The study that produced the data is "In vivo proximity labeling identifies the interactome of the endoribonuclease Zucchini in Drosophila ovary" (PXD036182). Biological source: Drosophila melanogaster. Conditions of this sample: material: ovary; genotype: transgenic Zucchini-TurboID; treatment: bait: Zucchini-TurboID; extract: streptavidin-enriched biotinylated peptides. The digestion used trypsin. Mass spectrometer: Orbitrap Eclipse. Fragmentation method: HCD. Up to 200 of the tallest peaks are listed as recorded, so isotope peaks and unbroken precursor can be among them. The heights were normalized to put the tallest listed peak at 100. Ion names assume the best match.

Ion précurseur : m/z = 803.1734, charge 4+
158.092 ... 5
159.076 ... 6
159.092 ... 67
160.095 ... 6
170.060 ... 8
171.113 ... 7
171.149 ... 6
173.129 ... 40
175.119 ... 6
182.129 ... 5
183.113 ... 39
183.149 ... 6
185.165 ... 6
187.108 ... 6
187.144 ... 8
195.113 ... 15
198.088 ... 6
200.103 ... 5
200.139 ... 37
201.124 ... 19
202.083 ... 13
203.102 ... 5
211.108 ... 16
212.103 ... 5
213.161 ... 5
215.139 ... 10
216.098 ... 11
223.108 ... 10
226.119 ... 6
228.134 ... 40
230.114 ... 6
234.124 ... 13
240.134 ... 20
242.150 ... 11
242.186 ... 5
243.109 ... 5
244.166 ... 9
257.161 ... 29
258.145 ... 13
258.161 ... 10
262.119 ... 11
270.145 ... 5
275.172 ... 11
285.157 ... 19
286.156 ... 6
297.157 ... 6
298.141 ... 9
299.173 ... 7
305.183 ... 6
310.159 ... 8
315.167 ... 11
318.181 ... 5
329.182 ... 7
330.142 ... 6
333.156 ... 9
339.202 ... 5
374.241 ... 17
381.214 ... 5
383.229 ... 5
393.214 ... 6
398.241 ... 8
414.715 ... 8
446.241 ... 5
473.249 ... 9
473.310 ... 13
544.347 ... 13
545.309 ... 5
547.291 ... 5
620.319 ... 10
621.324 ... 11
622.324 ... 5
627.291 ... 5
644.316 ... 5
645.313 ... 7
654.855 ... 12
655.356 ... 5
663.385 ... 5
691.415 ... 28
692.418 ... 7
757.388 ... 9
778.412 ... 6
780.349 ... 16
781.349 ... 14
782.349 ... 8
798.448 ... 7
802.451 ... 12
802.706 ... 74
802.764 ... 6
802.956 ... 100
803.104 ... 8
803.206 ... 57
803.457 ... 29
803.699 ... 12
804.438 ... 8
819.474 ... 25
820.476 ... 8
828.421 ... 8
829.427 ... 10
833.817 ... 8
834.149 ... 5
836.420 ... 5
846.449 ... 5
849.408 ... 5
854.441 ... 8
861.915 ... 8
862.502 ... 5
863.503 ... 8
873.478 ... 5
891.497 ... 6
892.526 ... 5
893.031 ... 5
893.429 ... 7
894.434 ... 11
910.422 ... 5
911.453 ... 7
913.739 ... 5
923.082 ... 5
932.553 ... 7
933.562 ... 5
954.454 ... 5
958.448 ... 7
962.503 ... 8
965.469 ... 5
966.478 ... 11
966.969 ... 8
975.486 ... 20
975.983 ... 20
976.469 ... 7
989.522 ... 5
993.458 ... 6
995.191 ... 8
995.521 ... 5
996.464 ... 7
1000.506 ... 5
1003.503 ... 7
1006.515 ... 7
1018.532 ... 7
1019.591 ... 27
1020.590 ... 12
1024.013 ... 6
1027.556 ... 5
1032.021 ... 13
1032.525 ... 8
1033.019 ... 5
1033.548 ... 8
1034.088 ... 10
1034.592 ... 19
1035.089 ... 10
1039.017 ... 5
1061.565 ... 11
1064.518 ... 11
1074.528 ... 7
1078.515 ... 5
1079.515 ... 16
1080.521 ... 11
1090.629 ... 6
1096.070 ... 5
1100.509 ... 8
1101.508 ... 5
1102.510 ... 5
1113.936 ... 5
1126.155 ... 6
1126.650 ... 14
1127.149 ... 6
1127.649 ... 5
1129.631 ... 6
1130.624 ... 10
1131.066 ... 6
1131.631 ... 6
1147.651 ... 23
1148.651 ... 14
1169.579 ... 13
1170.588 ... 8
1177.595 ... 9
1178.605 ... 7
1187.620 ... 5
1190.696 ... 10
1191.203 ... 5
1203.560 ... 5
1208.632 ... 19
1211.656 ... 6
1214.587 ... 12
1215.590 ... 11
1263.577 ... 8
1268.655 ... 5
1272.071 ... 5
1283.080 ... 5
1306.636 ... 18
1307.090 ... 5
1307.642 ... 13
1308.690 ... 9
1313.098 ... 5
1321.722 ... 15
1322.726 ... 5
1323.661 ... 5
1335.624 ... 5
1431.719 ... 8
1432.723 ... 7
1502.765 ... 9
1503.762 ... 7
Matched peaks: 275.172 [y2+], 374.241 [y3+], 473.310 [y4+], 544.347 [y5+], 691.415 [y6+], 819.474 [y7+], 932.553 [y8+], 1019.591 [y9+], 1147.651 [y10+], 228.134 [b2+], 315.167 [b3+], 1064.518 [b10+], 1177.595 [b11+], 1306.636 [b12+], 911.453 [b16++], 975.486 [b17++], 1032.021 [b18++], 257.161 [y2-H2O+], 258.145 [y2-NH3+], 1129.631 [y10-H2O+], 1130.624 [y10-NH3+], 211.108 [b2-NH3+], 297.157 [b3-H2O+], 298.141 [b3-NH3+], 645.313 [b12-NH3++], 966.478 [b17-H2O++], 200.139 [a2+], 299.173 [internal-NAL], 318.181 [internal-FAV], 329.182 [internal-IQS], 330.142 [internal-SNQ], 398.241 [internal-AVVQ], 446.241 [internal-QFAV], 159.092 [immonium W], 160.095 [immonium W 13C], 692.418 [y6+ 13C], 820.476 [y7+ 13C], 933.562 [y8+ 13C], 975.983 [b17++ 13C], 1020.590 [y9+ 13C], 1032.525 [b18++ 13C], 1033.019 [b18++ 13C2], 1131.631 [y10-NH3+ 13C], 1148.651 [y10+ 13C], 1178.605 [b11+ 13C], 1307.642 [b12+ 13C]
Candidate: INSSASRYNALEKWSNQIQSLQFAVVQK 0.99
Chemical formula: C142H225N41O44; Calculated monoisotopic mass: 3208.6629 Da; Backbone bonds with an ion: 16 of 27; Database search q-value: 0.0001; Protein match: COP9 signalosome complex subunit 2 (alien, Q94899); Protein positions: 415-442; Order not fixed by the main ion series: I1-N2, S4-A10, K13-N16, Q27-K28
Probably mixed in: NLYTLEHNDIINALC[+57.0215]FSPNR (3+), giving 175.119 [y1+], 473.249 [y4+], 620.319 [y5+], 780.349 [y6+], 893.429 [y7+], 1078.515 [y9+], 1100.509 [b9+]